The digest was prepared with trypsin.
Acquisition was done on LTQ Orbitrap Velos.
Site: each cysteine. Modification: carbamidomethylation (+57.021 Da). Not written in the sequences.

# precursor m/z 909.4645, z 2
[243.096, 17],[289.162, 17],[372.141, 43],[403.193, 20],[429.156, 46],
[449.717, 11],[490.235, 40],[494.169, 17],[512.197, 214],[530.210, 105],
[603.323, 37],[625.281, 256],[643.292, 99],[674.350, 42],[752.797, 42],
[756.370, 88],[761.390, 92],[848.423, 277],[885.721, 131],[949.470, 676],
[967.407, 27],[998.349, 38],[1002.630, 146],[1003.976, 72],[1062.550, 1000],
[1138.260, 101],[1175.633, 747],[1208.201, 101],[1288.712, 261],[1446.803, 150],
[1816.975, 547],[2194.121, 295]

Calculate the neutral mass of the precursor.
It is 1816.914 Da, since (m/z − 1.00728) × 2 gives that value.

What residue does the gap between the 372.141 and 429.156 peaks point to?
The distance between the peaks is 57.015, which fits the residue mass of glycine (G), 57.021.

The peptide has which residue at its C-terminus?
R, arginine.

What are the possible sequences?
(+42.01)-AEEGTLILTSSAISNGGR - high

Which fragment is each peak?
y(3) at 289.162 | y(5) at 490.235 | y(6) at 603.323 | y(7) at 674.350 | y(8) at 761.390 | y(9) at 848.423 | y(10) at 949.470 | y(11) at 1062.550 | y(12) at 1175.633 | y(13) at 1288.712 | y(15) at 1446.803 | b(2) at 243.096 | b(3) at 372.141 | b(4) at 429.156 | b(5) at 530.210 | b(6) at 643.292 | b(7) at 756.370 | b(5)-H2O at 512.197 | b(6)-H2O at 625.281